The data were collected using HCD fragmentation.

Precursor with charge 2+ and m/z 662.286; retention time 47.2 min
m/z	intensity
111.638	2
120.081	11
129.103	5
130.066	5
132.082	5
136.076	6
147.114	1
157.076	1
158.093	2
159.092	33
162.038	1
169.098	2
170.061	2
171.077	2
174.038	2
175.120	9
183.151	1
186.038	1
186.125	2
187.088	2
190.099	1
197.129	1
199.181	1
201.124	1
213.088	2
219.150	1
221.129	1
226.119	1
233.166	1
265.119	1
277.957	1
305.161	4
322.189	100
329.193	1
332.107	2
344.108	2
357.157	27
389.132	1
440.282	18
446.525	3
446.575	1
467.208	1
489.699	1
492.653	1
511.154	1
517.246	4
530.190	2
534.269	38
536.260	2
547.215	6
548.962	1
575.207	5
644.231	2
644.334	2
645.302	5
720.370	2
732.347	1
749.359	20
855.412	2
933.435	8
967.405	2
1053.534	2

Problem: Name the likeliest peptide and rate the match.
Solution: [Acetyl]-C[Carbamidomethyl]WWSQPDFR, almost certain

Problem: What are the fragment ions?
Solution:
- 120.08: imm(F)
- 158.09: y1-NH3
- 159.09: imm(W)
- 175.12: y1
- 213.09: int PD
- 226.12: int QP
- 305.16: y2-NH3
- 322.19: y2
- 389.13: b2
- 517.25: y4-NH3
- 534.27: y4
- 547.22: a3
- 575.21: b3
- 644.23: b4-H2O
- 645.30: y5-NH3
- 749.36: y6

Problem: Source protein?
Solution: Protein Wnt-3a (WNT3A, P56704), residues 217 to 225.

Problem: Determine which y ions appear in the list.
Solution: y1, y2, y4 and y6.

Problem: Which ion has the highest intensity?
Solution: m/z 322.189, ion y2, the last 2 residues (FR), charge 1+.